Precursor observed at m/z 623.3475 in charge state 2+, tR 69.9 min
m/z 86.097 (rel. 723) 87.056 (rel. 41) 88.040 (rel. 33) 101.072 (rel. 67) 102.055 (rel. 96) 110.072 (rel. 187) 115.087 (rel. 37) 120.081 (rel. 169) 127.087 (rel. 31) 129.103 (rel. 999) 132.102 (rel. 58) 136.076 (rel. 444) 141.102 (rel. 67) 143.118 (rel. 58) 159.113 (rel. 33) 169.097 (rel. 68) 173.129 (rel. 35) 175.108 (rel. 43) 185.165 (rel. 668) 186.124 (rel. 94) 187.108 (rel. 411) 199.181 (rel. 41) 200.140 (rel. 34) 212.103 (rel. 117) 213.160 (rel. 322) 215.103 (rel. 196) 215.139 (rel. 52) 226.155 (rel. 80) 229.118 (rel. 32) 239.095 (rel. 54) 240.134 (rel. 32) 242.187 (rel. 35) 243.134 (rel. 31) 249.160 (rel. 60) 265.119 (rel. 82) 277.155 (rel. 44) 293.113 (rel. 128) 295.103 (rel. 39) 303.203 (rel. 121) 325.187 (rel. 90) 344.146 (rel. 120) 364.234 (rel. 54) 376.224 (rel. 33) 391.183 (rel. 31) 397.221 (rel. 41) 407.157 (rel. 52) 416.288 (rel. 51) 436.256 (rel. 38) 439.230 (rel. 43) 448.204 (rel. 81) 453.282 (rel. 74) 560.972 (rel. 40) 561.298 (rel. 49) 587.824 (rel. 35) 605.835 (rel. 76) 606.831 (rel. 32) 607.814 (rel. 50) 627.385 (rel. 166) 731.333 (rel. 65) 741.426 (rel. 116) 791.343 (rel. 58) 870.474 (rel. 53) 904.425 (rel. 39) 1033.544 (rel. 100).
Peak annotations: 175.108 y2, 303.203 y3, 416.288 y4, 627.385 y6, 741.426 y7, 870.474 y8, 213.160 b2, 376.224 b3, 185.165 a2, 325.187 PNL internal, 407.157 YEN internal, 439.230 NPNL internal, 453.282 PNLK internal, 86.097 immonium L/I, 87.056 immonium N, 102.055 immonium E, 136.076 immonium Y
Peptide call: VLYENPNLKGV 99%
Matched intensity: 42%; Bonds covered: 7 of 10; Source protein: Cytoplasmic dynein 1 heavy chain 1 (DYNC1H1, Q14204); Species: Homo sapiens; Measured neutral mass: 1244.680 Da

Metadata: Biological source: Homo sapiens. The samples were not digested with a protease. Instrument: Q Exactive HF (fragmentation by HCD).